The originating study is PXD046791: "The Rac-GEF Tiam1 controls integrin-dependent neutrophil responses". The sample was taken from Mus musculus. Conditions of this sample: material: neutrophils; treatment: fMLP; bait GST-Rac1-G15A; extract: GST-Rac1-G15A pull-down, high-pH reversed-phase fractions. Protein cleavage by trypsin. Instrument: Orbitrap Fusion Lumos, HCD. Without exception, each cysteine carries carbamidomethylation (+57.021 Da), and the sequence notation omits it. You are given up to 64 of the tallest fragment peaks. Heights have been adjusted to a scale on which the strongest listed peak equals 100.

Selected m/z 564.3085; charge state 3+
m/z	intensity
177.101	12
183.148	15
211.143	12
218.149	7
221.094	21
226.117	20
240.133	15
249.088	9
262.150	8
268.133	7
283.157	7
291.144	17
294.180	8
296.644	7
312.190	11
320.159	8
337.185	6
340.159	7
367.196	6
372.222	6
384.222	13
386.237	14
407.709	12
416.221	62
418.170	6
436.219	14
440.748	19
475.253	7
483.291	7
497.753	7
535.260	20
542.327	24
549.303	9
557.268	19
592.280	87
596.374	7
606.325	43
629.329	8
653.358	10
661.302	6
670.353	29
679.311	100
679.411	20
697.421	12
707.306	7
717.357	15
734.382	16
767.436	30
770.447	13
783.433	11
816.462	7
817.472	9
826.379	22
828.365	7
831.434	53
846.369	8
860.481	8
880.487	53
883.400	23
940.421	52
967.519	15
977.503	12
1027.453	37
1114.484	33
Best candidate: (carb)-KLTPITYPQGLAM(ox)AK - more likely than not; alternatively K(carb)LTPITYPQGLAM(ox)AK - less likely
The site of the modification is ambiguous.
Source protein: Ras-related C3 botulinum toxin substrate 1 (Rac1, P63001); Position in protein: 133-147; Precursor neutral mass: 1689.904 Da
Fragment matches, assuming the first:
177.101	12	none
183.148	15	none
211.143	12	none
218.149	7	y2
221.094	21	none
226.117	20	none
240.133	15	none
249.088	9	none
262.150	8	none
268.133	7	none
283.157	7	none
291.144	17	none
294.180	8	internal LTP-H2O
296.644	7	none
312.190	11	internal LTP
320.159	8	none
337.185	6	none
340.159	7	none
367.196	6	none
372.222	6	y4-CH4SO
384.222	13	y8-CH4SO²⁺
386.237	14	b3
407.709	12	y8-NH3²⁺
416.221	62	y8²⁺
418.170	6	none
436.219	14	y4
440.748	19	none
475.253	7	internal PITY
483.291	7	b4
497.753	7	y9²⁺
535.260	20	none
542.327	24	y6-CH4SO
549.303	9	y5
557.268	19	none
592.280	87	none
596.374	7	b5
606.325	43	y6
629.329	8	none
653.358	10	none
661.302	6	none
670.353	29	none
679.311	100	none
679.411	20	b6-H2O
697.421	12	b6
707.306	7	none
717.357	15	y7-NH3
734.382	16	y7
767.436	30	y8-CH4SO
770.447	13	none
783.433	11	none
816.462	7	none
817.472	9	none
826.379	22	none
828.365	7	none
831.434	53	y8
846.369	8	none
860.481	8	b7
880.487	53	none
883.400	23	none
940.421	52	none
967.519	15	none
977.503	12	none
1027.453	37	none
1114.484	33	none